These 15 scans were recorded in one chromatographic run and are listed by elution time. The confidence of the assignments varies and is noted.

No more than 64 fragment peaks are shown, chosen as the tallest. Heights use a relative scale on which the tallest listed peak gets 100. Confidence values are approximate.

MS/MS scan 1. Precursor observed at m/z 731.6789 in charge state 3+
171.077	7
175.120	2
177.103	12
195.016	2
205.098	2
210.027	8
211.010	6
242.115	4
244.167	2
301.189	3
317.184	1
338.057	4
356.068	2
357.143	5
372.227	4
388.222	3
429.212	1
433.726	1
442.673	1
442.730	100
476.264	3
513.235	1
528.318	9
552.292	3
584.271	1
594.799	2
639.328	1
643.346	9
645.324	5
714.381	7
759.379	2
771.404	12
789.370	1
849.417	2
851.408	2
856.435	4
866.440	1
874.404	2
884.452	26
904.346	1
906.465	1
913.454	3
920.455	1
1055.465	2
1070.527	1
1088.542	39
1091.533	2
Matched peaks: 175.120: y1, 476.264: y4, 759.379: y7, 856.435: y8, 913.454: y9, 552.292: b6, 851.408: b9, 1055.465: b11
First choice: RGPP(+15.99)GAP(+15.99)GEM(+15.99)GPQGPPGEPGFR, probability 35%; alternatively none of these, probability 65%

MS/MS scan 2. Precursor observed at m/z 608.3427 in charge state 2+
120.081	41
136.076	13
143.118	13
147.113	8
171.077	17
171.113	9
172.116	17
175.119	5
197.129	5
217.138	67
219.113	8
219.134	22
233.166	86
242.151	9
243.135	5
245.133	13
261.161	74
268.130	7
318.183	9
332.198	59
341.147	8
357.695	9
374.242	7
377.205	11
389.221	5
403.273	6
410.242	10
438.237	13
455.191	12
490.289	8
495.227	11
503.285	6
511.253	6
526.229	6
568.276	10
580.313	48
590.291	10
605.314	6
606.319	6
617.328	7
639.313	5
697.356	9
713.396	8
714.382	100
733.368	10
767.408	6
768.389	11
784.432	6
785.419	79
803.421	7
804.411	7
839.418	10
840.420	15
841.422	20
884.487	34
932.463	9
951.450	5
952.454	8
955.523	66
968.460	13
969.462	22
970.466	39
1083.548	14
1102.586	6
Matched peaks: 147.113: y1, 374.242: y3, 503.285: y4, 617.328: y5, 714.382: y6, 357.695: y6²⁺, 785.419: y7, 884.487: y8, 955.523: y9, 1102.586: y10, 261.161: b2, 332.198: b3, 713.396: b7, 697.356: y6-NH3, 768.389: y7-NH3, 233.166: a2, 143.118: int AV-CO, 171.113: int AV, 219.113: int FA, 242.151: int AVA, 318.183: int FAV, 341.147: int PNQ(+0.98), 389.221: int FAVA, 455.191: int PNQ(+0.98)N, 568.276: int PNQ(+0.98)NL, 120.081: Imm-F
First choice: LFAVAPNQ(+0.98)NLK, probability 85%; alternatively LFAVAPNQN(+0.98)LK, probability 5%; alternatively LFAVAPN(+0.98)QNLK, probability 5%

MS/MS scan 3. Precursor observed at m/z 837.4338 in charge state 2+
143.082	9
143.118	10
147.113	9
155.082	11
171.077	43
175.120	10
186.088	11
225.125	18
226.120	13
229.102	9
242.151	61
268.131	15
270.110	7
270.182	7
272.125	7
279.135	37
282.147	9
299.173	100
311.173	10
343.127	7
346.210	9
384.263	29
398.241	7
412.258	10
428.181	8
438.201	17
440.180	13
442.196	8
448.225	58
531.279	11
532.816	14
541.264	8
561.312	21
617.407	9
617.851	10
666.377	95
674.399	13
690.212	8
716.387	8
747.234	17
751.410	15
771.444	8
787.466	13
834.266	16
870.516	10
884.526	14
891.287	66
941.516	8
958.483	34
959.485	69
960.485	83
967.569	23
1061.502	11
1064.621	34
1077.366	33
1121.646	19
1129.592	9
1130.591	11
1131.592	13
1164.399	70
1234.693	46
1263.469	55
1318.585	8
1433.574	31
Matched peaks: 147.113: y1, 448.225: y4, 561.312: y5, 674.399: y6, 870.516: y8, 967.569: y9, 1064.621: y10, 532.816: y10²⁺, 1121.646: y11, 1234.693: y12, 617.851: y12²⁺, 666.377: y13²⁺, 751.410: y15²⁺, 343.127: b4, 440.180: b5, 268.131: int P(+15.99)GP, 438.201: int P(+15.99)GPP(+15.99)G, 617.407: int PPPVIL
First choice: GDP(+15.99)GPP(+15.99)GPPPVILP(+15.99)GMK, probability 60%; alternatively GDP(+15.99)GPP(+15.99)GPPPVILPGM(+15.99)K, probability 10%; alternatively none of these, probability 30%

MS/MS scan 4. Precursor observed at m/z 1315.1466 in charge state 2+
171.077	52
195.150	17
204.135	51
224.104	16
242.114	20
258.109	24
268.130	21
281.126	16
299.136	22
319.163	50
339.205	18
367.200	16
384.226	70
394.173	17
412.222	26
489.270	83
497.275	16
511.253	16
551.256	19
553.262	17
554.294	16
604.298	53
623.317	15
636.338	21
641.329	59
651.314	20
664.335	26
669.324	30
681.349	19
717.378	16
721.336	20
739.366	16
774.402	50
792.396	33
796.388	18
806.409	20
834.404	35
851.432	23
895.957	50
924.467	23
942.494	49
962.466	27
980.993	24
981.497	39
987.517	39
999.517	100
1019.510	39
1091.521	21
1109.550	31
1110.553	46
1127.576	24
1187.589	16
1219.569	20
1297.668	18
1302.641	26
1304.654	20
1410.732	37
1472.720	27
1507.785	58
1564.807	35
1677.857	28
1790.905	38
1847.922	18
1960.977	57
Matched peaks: 204.135: y2, 319.163: y3, 489.270: y5, 604.298: y6, 717.378: y7, 774.402: y8, 942.494: y10, 999.517: y11, 1127.576: y12, 1410.732: y15, 1507.785: y16, 1564.807: y17, 1677.857: y18, 1790.905: y19, 895.957: y19²⁺, 1847.922: y20, 924.467: y20²⁺, 1960.977: y21, 980.993: y21²⁺, 1109.550: y24²⁺, 242.114: b3, 299.136: b4, 412.222: b5, 669.324: b8, 1219.569: b14, 981.497: y11-H2O, 1110.553: y12-NH3, 224.104: b3-H2O, 281.126: b4-H2O, 651.314: b8-H2O, 384.226: a5, 641.329: a8, 171.077: int P(+15.99)G, 258.109: int P(+15.99)GS, 268.130: int P(+15.99)GP, 339.205: int PAGL, 511.253: int PAGLDG
First choice: GPSGLP(+15.99)GSP(+15.99)GP(+15.99)P(+15.99)GPP(+15.99)GIQGPAGLDGLDGK, probability 75%; alternatively none of these, probability 25%

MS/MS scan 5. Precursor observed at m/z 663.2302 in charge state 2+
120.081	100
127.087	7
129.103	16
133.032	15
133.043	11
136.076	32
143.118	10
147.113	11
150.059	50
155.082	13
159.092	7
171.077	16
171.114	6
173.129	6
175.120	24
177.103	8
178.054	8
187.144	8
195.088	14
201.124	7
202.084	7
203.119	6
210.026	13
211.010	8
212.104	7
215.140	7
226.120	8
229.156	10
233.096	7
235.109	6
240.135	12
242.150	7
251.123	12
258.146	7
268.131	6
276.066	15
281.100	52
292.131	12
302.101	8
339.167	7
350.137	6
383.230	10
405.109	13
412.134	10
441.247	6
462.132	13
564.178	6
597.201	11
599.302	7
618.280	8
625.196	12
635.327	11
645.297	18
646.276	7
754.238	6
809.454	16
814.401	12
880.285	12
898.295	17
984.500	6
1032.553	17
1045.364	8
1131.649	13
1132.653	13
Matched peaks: 150.059: y1, 281.100: y2, 276.066: b2, 405.109: b3, 462.132: b4, 625.196: b5, 754.238: b6, 898.295: b8, 1045.364: b9, 880.285: b8-H2O, 133.043: a1, 597.201: a5, 292.131: int SGF, 302.101: int DEG, 350.137: int EGY, 120.081: Imm-F, 136.076: Imm-Y
First choice: C(+57.02)DEGYESGFMM, probability 99%

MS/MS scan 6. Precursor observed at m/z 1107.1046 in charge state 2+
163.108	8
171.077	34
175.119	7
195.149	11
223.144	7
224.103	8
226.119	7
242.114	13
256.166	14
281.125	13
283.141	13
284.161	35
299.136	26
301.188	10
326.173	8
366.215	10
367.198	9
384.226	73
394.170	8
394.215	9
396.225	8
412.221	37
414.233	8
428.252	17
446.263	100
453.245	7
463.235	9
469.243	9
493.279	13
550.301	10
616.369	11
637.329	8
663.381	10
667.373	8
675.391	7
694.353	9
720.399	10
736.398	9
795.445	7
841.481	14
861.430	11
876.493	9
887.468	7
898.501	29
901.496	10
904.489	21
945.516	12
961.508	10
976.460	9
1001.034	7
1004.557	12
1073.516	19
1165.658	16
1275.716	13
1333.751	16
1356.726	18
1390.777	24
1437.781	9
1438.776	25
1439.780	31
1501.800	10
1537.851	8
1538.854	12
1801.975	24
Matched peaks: 841.481: y8, 898.501: y9, 1165.658: y12, 1333.751: y14, 667.373: y14²⁺, 1390.777: y15, 1801.975: y19, 901.496: y19²⁺, 242.114: b3, 299.136: b4, 412.221: b5, 1501.800: y16-NH3, 224.103: b3-H2O, 281.125: b4-H2O, 384.226: a5, 226.119: int GPA, 283.141: int QGP, 284.161: int GIP(+15.99), 396.225: int LQGP, 469.243: int P(+15.99)GLQG, 493.279: int PAGPIG
First choice: GPSGIP(+15.99)GLQGPAGPIGP(+15.99)QGLP(+15.99)GLK, probability 40%; alternatively none of these, probability 60%

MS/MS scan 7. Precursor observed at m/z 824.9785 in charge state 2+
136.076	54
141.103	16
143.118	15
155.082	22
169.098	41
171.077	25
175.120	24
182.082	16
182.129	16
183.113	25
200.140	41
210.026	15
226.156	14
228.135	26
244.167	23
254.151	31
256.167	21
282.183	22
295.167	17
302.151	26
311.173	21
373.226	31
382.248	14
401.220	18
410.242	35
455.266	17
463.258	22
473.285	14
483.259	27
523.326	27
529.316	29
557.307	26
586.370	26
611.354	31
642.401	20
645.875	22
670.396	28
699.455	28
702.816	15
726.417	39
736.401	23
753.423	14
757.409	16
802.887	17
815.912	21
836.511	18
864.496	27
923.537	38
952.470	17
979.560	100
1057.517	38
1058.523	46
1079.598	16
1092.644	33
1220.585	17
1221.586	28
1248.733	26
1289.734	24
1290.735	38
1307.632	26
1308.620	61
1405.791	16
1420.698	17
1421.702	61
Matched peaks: 244.167: y2, 726.417: y8, 979.560: y11, 1092.644: y12, 1248.733: y14, 302.151: b3, 401.220: b4, 557.307: b6, 670.396: b7, 923.537: b10, 1405.791: b16, 226.156: y2-H2O, 382.248: y4-H2O, 611.354: y7-H2O, 864.496: y10-H2O, 373.226: a4, 529.316: a6, 642.401: a7, 228.135: int AGV, 254.151: int PGV, 256.167: int VGV, 311.173: int PGVG, 410.242: int PGVGV, 483.259: int PTGAGV, 523.326: int PGVGVL
First choice: FPGVGVLPGVPTGAGVKP, probability 90%

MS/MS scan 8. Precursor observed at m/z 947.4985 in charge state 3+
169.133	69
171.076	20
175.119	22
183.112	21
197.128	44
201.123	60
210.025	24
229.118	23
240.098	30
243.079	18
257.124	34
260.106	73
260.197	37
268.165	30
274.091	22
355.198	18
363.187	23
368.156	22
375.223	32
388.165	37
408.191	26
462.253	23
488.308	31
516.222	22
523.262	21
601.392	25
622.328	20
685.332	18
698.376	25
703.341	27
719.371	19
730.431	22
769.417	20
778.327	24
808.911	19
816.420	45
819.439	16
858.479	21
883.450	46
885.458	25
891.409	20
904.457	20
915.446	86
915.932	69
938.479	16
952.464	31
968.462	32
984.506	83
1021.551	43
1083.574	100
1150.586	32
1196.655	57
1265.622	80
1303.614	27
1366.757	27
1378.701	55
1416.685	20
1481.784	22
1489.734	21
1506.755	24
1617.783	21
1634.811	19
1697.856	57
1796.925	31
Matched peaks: 363.187: y3, 462.253: y4, 698.376: y6, 769.417: y7, 883.450: y8, 984.506: y9, 1083.574: y10, 1196.655: y11, 1366.757: y13, 1481.784: y14, 1697.856: y16, 1796.925: y17, 229.118: b2, 201.123: a2, 268.165: int PVA, 355.198: int PVAS
First choice: EVPVASGSGFIVSEDGLIVTNAHVVTN(+0.98)K, probability 90%

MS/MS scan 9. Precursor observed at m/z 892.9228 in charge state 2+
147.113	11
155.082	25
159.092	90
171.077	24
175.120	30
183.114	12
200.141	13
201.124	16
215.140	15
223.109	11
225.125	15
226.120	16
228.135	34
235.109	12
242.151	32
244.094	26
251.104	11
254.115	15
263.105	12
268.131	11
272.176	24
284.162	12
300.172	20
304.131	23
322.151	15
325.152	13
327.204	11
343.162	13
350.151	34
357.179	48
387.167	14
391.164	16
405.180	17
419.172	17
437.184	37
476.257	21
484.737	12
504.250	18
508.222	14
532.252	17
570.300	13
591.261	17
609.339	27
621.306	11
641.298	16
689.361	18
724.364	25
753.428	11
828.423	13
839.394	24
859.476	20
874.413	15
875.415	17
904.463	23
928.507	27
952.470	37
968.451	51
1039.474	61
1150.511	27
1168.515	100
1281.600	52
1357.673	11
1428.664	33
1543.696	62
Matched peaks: 175.120: y1, 609.339: y5, 724.364: y6, 839.394: y7, 1039.474: y9, 1168.515: y10, 1281.600: y11, 641.298: y11²⁺, 1428.664: y12, 1543.696: y13, 242.151: b2, 357.179: b3, 504.250: b4, 1150.511: y10-H2O, 225.125: b2-NH3, 183.114: int LS-H2O, 201.124: int LS, 235.109: int SF, 244.094: int QD, 263.105: int DF, 391.164: int QDF
First choice: IQDFIEAEDDLSSFR, probability 99%

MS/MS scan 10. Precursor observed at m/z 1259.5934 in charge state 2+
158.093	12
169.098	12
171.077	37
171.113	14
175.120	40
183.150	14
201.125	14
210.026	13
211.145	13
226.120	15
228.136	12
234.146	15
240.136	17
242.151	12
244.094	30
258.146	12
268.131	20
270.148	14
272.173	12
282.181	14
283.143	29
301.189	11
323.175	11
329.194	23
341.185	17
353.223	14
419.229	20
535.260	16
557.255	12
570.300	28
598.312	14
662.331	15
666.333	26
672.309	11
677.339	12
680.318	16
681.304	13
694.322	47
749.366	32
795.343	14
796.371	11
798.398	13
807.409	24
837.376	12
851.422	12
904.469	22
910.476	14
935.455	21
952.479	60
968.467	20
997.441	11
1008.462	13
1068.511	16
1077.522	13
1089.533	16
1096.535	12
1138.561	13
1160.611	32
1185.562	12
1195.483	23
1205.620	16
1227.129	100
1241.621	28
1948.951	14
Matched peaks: 234.146: y2, 680.318: y6, 795.343: y7, 244.094: b2, 557.255: b5, 694.322: b6, 807.409: b7, 935.455: b8, 1077.522: b10, 1205.620: b11
First choice: DQLEAHIQAAQAMLAMDTDETSK selected as M+1, probability 75%; alternatively none of these, probability 25%

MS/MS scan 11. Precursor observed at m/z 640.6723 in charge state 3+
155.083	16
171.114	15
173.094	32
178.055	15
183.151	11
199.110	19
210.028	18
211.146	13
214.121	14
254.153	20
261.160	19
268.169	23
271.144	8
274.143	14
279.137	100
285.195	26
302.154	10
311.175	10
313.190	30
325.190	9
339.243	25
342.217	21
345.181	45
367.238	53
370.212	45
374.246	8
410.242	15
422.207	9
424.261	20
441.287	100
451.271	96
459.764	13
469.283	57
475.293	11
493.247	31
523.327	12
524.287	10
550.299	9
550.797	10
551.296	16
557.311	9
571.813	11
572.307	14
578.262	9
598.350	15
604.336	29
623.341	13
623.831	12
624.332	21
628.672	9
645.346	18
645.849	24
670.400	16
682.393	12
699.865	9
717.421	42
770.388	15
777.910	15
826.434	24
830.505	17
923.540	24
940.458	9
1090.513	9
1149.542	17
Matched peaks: 261.160: y3, 374.246: y4, 475.293: y5, 604.336: y6, 717.421: y7, 830.505: y8, 1090.513: b10
First choice: VGLN(+0.98)ELYN(+0.98)GQILETIGGK, probability 65%; alternatively VGLNELYN(+0.98)GQ(+0.98)ILETIGGK, probability 15%; alternatively none of these, probability 20%

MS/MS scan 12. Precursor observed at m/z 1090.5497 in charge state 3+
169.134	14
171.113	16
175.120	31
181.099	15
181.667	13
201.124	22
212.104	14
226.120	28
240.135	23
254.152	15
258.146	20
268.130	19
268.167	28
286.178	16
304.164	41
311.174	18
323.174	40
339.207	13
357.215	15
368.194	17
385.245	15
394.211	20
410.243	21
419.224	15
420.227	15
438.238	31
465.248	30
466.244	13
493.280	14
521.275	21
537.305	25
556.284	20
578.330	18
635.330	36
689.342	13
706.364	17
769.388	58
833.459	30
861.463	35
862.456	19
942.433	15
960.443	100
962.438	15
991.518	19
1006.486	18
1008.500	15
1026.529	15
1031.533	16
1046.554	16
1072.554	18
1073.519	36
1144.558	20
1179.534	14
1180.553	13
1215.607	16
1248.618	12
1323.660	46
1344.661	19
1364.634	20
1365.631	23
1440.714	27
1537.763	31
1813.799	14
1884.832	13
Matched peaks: 175.120: y1, 304.164: y2, 960.443: y10, 1073.519: y11, 1144.558: y12, 1215.607: y13, 1440.714: y16, 1537.763: y17, 769.388: y17²⁺, 171.113: b2, 258.146: b3, 357.215: b4, 942.433: y10-H2O, 240.135: b3-H2O, 339.207: b4-H2O, 226.120: int PGA, 254.152: int PGV, 268.167: int LPG, 323.174: int PPGA, 368.194: int PGAAA, 394.211: int PPGAA, 465.248: int PPGAAA
First choice: LGSVLLQMTN(+0.98)NTGAELSPPGAAALPGVSGSGDER selected as M+2, probability 40%; alternatively LGSVLLQMTNN(+0.98)TGAELSPPGAAALPGVSGSGDER selected as M+2, probability 35%; alternatively LGSVLLQ(+0.98)MTNNTGAELSPPGAAALPGVSGSGDER selected as M+2, probability 10%

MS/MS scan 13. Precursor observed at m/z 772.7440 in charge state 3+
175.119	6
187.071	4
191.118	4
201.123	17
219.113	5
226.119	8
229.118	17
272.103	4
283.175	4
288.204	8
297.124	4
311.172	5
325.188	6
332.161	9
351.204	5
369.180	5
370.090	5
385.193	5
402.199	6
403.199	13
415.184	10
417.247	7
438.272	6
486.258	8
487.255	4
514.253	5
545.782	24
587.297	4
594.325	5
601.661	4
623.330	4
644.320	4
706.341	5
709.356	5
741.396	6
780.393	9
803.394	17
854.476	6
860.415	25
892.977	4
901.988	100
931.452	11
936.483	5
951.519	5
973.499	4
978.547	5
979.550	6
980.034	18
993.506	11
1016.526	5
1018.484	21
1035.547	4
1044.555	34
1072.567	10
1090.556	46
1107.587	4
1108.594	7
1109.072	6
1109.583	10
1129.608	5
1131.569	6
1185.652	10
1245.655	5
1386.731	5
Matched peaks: none made
First choice: unknown

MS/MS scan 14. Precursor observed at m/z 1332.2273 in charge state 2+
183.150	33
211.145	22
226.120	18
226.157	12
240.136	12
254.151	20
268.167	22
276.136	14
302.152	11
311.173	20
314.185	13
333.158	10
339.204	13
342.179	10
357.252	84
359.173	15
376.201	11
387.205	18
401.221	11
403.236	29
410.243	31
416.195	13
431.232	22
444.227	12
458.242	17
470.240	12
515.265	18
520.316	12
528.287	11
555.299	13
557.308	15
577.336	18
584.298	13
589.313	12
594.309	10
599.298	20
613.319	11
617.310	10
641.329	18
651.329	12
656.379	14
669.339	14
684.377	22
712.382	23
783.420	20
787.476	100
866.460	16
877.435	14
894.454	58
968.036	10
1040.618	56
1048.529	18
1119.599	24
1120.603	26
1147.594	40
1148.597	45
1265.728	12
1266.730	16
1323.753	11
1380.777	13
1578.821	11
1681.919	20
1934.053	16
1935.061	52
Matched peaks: 357.252: y3, 520.316: y4, 577.336: y5, 787.476: y7, 1040.618: y10, 1265.728: y12, 1934.053: y20, 342.179: b5, 617.310: b8, 599.298: b8-H2O, 712.382: b9-H2O, 866.460: b11-H2O, 1119.599: b14-H2O, 314.185: a5, 589.313: a8, 254.151: int PGV, 268.167: int GIP, 276.136: int GAF, 302.152: int GPF, 311.173: int PGVG, 333.158: int GGAF, 339.204: int AGIP, 359.173: int GPFG, 401.221: int VGPF, 431.232: int PLGY, 528.287: int PLGYP, 555.299: int PGVGPF, 1120.603: b14-H2O iso1, 1266.730: y12 iso1
First choice: GVGGAFAGIPGVGPFGGPQPGVPLGYPIK, probability 90%

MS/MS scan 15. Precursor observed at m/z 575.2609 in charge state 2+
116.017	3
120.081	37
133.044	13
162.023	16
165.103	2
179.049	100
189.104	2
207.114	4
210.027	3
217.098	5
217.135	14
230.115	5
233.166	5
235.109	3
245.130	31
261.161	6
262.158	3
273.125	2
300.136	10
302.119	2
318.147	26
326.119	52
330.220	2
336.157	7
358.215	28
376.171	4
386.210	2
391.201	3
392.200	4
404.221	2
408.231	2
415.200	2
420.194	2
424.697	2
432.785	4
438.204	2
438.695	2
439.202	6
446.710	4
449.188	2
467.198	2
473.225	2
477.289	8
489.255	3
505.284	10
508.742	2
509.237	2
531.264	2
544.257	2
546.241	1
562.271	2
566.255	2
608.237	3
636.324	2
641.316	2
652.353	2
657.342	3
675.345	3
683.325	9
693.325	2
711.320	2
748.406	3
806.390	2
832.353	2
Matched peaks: 179.049: y1, 326.119: y2, 439.202: y3, 683.325: y5, 235.109: b2, 336.157: b3, 467.198: b4, 711.320: b6, 217.098: b2-H2O, 318.147: b3-H2O, 449.188: b4-H2O, 546.241: b5-H2O, 806.390: b7-H2O, 207.114: a2, 566.255: prec-H2O²⁺, 217.135: int PF-CO, 233.166: int FL-CO, 245.130: int PF, 261.161: int FL, 358.215: int PFL, 376.171: int MPF, 408.231: int FLF, 489.255: int MPFL, 505.284: int PFLF, 120.081: Imm-F, 133.044: Imm-C(cam)
First choice: FSTMPFLFC(+57.02), probability 99%

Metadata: The sample was sourced from Homo sapiens. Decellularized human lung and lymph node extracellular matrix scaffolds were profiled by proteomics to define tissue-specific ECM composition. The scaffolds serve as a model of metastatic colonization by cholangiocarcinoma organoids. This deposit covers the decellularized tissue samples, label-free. Sample conditions: material: decellularized lung tissue. The digestion used trypsin. The fragmentation method was HCD, and the measurements were made on Orbitrap Fusion Lumos.